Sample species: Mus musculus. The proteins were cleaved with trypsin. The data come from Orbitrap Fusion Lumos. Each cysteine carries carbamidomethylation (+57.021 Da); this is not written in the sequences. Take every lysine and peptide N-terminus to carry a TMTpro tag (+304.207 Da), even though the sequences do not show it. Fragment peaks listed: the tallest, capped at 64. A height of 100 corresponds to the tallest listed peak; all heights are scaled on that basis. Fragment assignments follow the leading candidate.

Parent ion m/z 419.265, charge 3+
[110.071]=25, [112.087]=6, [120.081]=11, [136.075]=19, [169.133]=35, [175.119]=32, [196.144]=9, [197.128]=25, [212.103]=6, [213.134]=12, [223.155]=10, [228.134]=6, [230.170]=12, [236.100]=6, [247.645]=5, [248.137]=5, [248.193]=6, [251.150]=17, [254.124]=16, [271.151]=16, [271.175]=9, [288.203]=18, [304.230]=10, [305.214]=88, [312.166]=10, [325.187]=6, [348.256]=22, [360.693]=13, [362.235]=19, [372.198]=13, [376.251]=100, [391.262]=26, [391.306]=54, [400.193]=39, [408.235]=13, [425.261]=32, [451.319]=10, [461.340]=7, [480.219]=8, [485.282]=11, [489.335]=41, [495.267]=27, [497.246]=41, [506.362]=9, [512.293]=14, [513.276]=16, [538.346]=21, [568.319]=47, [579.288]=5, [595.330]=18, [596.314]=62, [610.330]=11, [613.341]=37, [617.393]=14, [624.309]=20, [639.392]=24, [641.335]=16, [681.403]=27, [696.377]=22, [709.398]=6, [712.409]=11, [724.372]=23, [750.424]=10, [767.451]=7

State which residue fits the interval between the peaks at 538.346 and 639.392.
The gap comes to 101.046. The residue that fits is threonine (T), residue mass 101.048.

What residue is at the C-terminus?
Residue: arginine (R).

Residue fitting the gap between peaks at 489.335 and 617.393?
A gap of 128.058 fits glutamine (Q), residue mass 128.059.

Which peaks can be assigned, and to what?
175.119 y1, 288.203 y2, 425.261 y3, 213.134 y3 2+, 538.346 y4, 639.392 y5, 767.451 y6, 376.251 b1, 489.335 b2, 617.393 b3, 271.175 y2-NH3, 408.235 y3-NH3, 750.424 y6-NH3, 348.256 a1, 461.340 a2, 110.071 immonium H, 112.087 immonium R-NH3, 305.214 tag ion

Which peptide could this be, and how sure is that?
ALQTLHLR
ID confidence: 99%